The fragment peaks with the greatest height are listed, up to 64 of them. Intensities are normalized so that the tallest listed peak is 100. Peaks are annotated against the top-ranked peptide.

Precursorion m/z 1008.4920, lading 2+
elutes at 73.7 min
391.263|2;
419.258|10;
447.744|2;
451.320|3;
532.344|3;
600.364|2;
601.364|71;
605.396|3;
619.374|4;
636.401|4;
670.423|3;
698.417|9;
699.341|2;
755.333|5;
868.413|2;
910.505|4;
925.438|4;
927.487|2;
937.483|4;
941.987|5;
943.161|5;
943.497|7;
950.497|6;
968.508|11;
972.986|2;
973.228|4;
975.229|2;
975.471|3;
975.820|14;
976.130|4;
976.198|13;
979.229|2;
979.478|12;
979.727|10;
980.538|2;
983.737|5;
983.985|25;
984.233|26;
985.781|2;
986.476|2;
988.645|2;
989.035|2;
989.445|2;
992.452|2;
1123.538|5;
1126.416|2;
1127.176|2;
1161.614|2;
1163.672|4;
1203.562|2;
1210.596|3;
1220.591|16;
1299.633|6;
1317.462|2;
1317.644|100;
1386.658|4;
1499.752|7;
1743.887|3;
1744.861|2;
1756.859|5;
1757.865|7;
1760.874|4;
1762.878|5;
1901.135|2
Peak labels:
755.33,y6
868.41,y7 +I
925.44,y8 +G
1123.54,y10 +PT
1220.59,y11 +P
1317.64,y12 +P
419.26,b1 +[TMTpro]-N
532.34,b2 +I
699.34,b3 +S[Phospho]
1203.56,y11-NH3
1299.63,y12-H2O
1386.66,y13-H3PO4
1499.75,y14-H3PO4
601.36,b3-H3PO4
698.42,b4-H3PO4
1163.67,b9-H3PO4
1743.89,b14-H3PO4
391.26,a1
Proposed sequence: [TMTpro]-NIS[Phospho]PPPTGINYSSER, probability 99%
Mods: a TMTpro tag on the N-terminus and phosphorylation on S3
Chemical formula: C78[13C]7H136N21[15N]2O31P
Monoisotopic mass: 2014.9686 Da
Precursor mass error: +0.4 ppm
Bonds covered: 8 of 14
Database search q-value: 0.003
Source protein: Protein transport protein SEC16, putative (PF3D7_1119900, Q8IIG8)
Location: 1716-1730
Order not fixed by the main ion series: P6-T7, N10-R15

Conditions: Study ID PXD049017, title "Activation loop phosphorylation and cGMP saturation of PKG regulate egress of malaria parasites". Derived from Plasmodium falciparum 3D7. Recorded for this sample: strain: 3D7; material: schizonts; treatment: compound 2 for 2 h then washout for 15 min; extract: phosphopeptides (SMOAC TiO2 and Fe-NTA), high pH reversed-phase fraction; tmt mix: PKG-GFP control, pkg T695A and pkg T695E lines (rapamycin treated), 3 biological x 2 technical replicates; fraction: 4. Proteins were cut into peptides with trypsin. The instrument was Orbitrap Eclipse, and the fragmentation method was CID.